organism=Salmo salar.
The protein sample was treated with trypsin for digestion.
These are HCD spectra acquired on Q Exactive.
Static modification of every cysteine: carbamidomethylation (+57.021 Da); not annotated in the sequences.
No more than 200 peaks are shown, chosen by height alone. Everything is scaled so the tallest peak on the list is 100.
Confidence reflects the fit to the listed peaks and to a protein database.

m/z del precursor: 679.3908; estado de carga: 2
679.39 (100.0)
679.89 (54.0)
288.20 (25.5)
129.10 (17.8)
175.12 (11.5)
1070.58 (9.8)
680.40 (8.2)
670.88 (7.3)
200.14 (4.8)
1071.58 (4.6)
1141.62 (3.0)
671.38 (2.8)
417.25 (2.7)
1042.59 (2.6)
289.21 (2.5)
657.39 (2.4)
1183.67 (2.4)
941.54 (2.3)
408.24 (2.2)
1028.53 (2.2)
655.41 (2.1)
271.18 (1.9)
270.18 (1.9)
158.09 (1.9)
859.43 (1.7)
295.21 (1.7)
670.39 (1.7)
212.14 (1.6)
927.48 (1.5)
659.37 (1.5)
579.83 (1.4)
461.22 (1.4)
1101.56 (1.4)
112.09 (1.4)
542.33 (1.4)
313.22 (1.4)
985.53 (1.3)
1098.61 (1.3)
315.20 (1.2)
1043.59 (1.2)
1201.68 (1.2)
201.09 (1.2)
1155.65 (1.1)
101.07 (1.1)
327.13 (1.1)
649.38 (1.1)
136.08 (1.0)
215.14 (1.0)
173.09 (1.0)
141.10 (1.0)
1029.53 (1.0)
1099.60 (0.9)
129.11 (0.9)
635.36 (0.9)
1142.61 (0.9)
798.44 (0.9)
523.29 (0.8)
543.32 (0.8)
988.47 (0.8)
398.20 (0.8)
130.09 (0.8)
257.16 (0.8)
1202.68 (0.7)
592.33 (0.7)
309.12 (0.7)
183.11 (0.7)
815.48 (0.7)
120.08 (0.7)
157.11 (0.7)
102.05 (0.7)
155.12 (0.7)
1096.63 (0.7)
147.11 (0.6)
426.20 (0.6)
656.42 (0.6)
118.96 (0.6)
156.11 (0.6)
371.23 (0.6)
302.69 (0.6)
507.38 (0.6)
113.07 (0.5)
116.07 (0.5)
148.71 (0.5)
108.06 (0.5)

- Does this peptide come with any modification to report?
  No, none.

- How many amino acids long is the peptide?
  Residue count: 11.

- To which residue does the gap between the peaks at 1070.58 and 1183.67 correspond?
  The peaks are 113.09 apart, matching leucine or isoleucine (L/I) with residue mass 113.08.

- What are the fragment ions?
  175.12 y1, 288.20 y2, 417.25 y3, 659.37 y5, 815.48 y6, 408.24 y6(2+), 523.29 y8(2+), 579.83 y9(2+), 200.14 b2, 313.22 b3, 941.54 b8, 1070.58 b9, 1183.67 b10, 592.33 b10(2+), 157.11 y1-H2O, 158.09 y1-NH3, 271.18 y2-NH3, 798.44 y6-NH3, 927.48 y7-NH3, 1028.53 y8-NH3, 1141.62 y9-NH3, 635.36 y10-NH3(2+), 183.11 b2-NH3, 295.21 b3-H2O, 1042.59 a9, 670.39 prec-H2O(2+), 670.88 prec-NH3(2+), 679.39 prec(2+), 215.14 internal-LT, 102.05 immonium E, 112.09 immonium R-NH3, 129.11 immonium R, 289.21 y2 isotope, 671.38 prec-NH3(2+) isotope, 679.89 prec(2+) isotope, 680.40 prec(2+) 2nd isotope, 1029.53 y8-NH3 isotope, 1043.59 a9 isotope, 1071.58 b9 isotope

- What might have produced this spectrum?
  AKLTERLEELR (99%)

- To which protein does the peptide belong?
  Apolipoprotein A-I (apoa1, P27007), residues 191 to 201 (not unique: other genes encoding it, 2).